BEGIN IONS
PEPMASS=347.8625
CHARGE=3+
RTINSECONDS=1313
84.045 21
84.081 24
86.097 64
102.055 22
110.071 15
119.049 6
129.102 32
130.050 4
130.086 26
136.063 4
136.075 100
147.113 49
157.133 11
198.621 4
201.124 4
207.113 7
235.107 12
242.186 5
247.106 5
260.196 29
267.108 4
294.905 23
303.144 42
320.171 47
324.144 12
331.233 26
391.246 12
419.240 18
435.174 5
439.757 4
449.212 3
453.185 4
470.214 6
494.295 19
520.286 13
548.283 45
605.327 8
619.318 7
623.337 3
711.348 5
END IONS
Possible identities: {"YRVEYALK": "99%"}
PTMs: none
Elemental formula: C49H76N12O13
Monoisotopic mass: 1040.5655 Da
Bond coverage: 7 of 7
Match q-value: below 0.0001
Protein: IMP-specific 5'-nucleotidase 1 (SMACR_05391, A0A8S8ZNF0)
Taxon: Sordaria macrospora
Explained peaks: [(84.045, "immonium E-H2O"), (84.081, "immonium K-NH3"), (86.097, "immonium L/I"), (102.055, "immonium E"), (129.102, "y1-H2O"), (130.086, "y1-NH3"), (136.075, "immonium Y"), (147.113, "y1"), (207.113, "internal-YA-CO"), (235.107, "internal-YA"), (242.186, "y2-H2O"), (260.196, "y2"), (303.144, "b2-NH3"), (320.171, "b2"), (331.233, "y3"), (391.246, "a3"), (419.240, "b3"), (439.757, "y7 2+"), (494.295, "y4"), (520.286, "a4"), (548.283, "b4"), (605.327, "y5-H2O"), (623.337, "y5"), (711.348, "b5")]

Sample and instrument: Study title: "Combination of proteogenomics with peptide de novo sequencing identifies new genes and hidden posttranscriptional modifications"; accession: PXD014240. The sample comes from Sordaria macrospora. Recorded for this sample: strain: R19027 (wild type); genotype: wild type; genome: PRJNA391581; material: mycelium; time: 7 days; medium: BMM liquid medium; method: trypsin digestion, pH 8. Cleavage enzyme: trypsin.